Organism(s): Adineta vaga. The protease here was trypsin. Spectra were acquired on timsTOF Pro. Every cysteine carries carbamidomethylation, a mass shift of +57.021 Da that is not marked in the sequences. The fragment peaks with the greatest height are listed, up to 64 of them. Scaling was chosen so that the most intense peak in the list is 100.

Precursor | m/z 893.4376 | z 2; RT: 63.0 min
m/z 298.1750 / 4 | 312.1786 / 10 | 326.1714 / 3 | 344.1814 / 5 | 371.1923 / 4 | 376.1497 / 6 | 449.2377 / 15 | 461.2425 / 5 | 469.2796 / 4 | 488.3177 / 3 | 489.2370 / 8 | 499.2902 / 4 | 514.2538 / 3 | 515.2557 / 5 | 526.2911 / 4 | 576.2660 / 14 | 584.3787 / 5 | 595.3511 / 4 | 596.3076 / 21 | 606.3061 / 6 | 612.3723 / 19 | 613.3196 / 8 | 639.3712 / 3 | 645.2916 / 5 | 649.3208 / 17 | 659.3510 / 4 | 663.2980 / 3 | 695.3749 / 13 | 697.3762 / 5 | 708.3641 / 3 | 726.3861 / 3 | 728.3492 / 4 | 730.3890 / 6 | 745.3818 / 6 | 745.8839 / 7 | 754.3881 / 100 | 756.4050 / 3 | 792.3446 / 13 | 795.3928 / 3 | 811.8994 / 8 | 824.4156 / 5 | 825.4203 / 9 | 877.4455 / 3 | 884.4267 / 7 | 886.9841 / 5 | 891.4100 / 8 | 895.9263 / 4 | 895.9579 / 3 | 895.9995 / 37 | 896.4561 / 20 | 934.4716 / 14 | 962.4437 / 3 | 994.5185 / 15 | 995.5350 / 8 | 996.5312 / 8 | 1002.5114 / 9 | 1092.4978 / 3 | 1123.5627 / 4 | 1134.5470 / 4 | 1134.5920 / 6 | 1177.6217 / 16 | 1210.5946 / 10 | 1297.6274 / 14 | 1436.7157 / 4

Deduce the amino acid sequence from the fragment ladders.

The 2+ precursor ion, m/z 893.4376, has neutral mass 1784.861 Da.

y series from the C-terminal end, starting value H2O + H+ (19.018):
y2 312.1786: +293.1608 = a gap consistent with H + R
y3 449.2377: +137.0591 = H
y4 596.3076: +147.0699 = F
y5 695.3749: +99.0673 = V
y6 824.4156: +129.0407 = E
y8 994.5185: +170.1029 = a gap consistent with A + V, or G + L/I
y9 1123.5627: +129.0442 = E
y10 1210.5946: +87.0319 = S
y11 1297.6274: +87.0328 = S
The whole peptide (MH+) lies 488.24 above the last y ion, matching an open gap

The b series goes from the N-terminus, and its starting value is a proton (1.007):
b(n) 376.1497: +375.1424 = an open gap
b(n) 489.2370: +113.0873 = L/I
b(n) 576.2660: +87.0290 = S
b(n) 663.2980: +87.0320 = S
b(n) 792.3446: +129.0466 = E
b(n) 891.4100: +99.0654 = V
b(n) 962.4437: +71.0337 = A

So far the sequence reads <375.1424>LSSEVAEVFH<293.1608>, with masses in place of the unread parts. Leu and Ile weigh the same, so both are written L.

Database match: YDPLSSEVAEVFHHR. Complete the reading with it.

375.1424: YDP, 375.143 by calculation
293.1608: HR, 293.160 by calculation
The peptide's calculated mass is 1784.848 Da.

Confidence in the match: 99%
Fragment annotation: 754.39: y13++, 596.31: y4+, 649.32: y11++, 449.24: y3+, 994.52: y8+, 1297.63: y11+, 576.27: b5+, 695.37: y5+, 792.34: b7+, 1210.59: y10+, 312.18: y2+, 613.32: PLSSEV internal, 891.41: b8+, 489.24: b4+, 811.90: y14++, 884.43: precursor-H2O++, 745.88: y13-NH3++, 376.15: b3+, 745.38: y13-H2O++, 461.24: a4+, 645.29: b6-H2O+, 824.42: y6+, 1123.56: y9+, 298.18: PLS internal, 514.25: PLSSE internal, 877.45: y7-H2O+, 962.44: b9+, 326.17: DPL internal, 663.30: b6+